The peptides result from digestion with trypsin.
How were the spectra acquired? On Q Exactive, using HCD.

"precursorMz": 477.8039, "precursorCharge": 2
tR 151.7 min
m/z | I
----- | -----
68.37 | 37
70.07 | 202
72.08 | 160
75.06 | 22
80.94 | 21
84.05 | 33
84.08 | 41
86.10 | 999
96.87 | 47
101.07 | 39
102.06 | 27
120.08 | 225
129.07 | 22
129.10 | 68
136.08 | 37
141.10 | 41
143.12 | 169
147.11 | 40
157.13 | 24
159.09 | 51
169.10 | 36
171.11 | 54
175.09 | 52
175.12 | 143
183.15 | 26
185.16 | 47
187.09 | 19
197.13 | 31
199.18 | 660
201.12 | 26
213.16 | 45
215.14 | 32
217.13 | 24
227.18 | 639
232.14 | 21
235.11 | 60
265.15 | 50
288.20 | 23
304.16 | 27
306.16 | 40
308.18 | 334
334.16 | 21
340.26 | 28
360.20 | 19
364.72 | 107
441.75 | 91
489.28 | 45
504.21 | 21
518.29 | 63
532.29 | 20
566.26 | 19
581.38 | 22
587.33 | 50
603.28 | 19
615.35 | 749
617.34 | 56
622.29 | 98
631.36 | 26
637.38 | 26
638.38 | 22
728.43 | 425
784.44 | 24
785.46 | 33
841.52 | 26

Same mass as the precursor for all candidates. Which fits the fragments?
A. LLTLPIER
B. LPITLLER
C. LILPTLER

C
Totals of matched b and y ions: 6 for A, 3 for B and 10 for C.

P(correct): 99%
Fragment ions: 175.12 (y1) | 304.16 (y2) | 518.29 (y4) | 615.35 (y5) | 308.18 (y5 2+) | 728.43 (y6) | 364.72 (y6 2+) | 841.52 (y7) | 227.18 (b2) | 340.26 (b3) | 199.18 (a2) | 197.13 (internal TL-H2O) | 215.14 (internal TL) | 70.07 (immonium P) | 84.05 (immonium E-H2O) | 86.10 (immonium L/I) | 102.06 (immonium E)